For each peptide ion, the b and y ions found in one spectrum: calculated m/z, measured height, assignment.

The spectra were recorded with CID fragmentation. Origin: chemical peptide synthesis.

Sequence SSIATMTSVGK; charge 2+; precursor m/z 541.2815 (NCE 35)
175.071	40	b2
204.134	100	y2
246.145	10	y5(2+)
288.155	140	b3
303.203	80	y3
311.665	20	y6(2+)
359.193	300	b4
390.235	220	y4
397.707	60	y8(2+)
454.250	370	y9(2+)
460.240	170	b5
491.282	360	y5
497.766	50	y10(2+)
591.281	100	b6
622.323	340	y6
692.328	90	b7
723.371	619	y7
779.360	60	b8
794.408	999	y8
878.429	110	b9
907.492	210	y9
935.450	80	b10

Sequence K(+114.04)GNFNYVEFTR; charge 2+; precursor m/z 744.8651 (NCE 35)
276.167	110	y2
300.167	150	b2
326.177	30	y5(2+)
338.164	20	b5(2+)
414.210	150	b3
423.235	539	y3
464.730	10	y7(2+)
469.230	60	b7(2+)
533.751	80	b8(2+)
538.264	40	y8(2+)
552.278	999	y4
561.278	230	b4
595.285	40	y9(2+)
607.285	20	b9(2+)
623.796	20	y10(2+)
651.346	659	y5
657.809	60	b10(2+)
675.321	180	b5
814.409	559	y6
838.384	290	b6
928.452	619	y7
937.453	440	b7
1066.495	300	b8
1075.521	480	y8
1189.564	400	y9
1213.564	140	b9
1246.585	180	y10
1314.611	100	b10

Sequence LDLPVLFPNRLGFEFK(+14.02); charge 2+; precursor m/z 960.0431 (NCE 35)
308.197	40	y2
538.324	10	b5
634.843	10	y10(2+)
691.385	20	y11(2+)
789.446	130	y13(2+)
845.988	999	y14(2+)
1121.610	110	y9
1268.679	60	y10
1381.763	20	y11
1577.884	10	y13
1611.889	80	b14

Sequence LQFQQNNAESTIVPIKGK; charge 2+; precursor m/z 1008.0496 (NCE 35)
332.229	60	y3
389.218	20	b3
445.313	20	y4
517.277	20	b4
542.366	999	y5
628.864	20	y12(2+)
641.434	240	y6
645.336	40	b5
685.886	20	y13(2+)
749.915	20	y14(2+)
754.519	70	y7
759.378	70	b6
813.944	30	y15(2+)
855.566	60	y8
873.421	30	b7
887.478	619	y16(2+)
906.486	30	b16(2+)
934.997	40	b17(2+)
942.598	230	y9
944.458	220	b8
951.508	130	y17(2+)
1071.641	90	y10
1073.501	80	b9
1142.678	120	y11
1160.533	20	b10
1256.721	110	y12
1261.581	30	b11
1370.764	130	y13
1374.665	70	b12
1473.733	250	b13
1498.822	70	y14
1626.881	10	y15
1683.870	10	b15
1773.949	50	y16

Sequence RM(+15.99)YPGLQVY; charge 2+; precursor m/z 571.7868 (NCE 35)
182.081	90	y1
281.150	80	y2
282.634	10	b4(2+)
367.686	20	b6(2+)
409.208	40	y3
431.716	150	b7(2+)
467.207	170	b3
481.250	999	b8(2+)
621.281	10	b5
676.366	70	y6
734.365	60	b6
862.424	220	b7
961.492	120	b8

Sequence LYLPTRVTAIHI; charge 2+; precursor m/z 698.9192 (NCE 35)
269.161	260	y2
277.155	160	b2
327.203	20	y6(2+)
382.245	80	y3
390.239	50	b3
405.253	20	y7(2+)
422.258	20	b7(2+)
453.282	70	y4
455.777	10	y8(2+)
472.782	30	b8(2+)
487.292	20	b4
504.303	260	y9(2+)
508.300	50	b9(2+)
554.330	60	y5
560.846	220	y10(2+)
564.842	60	b10(2+)
588.339	20	b5
633.372	999	b11(2+)
642.377	500	y11(2+)
653.398	40	y6
744.440	20	b6
843.509	50	b7
910.547	10	y8
944.556	60	b8
1007.600	310	y9
1015.594	160	b9
1120.684	40	y10
1128.678	959	b10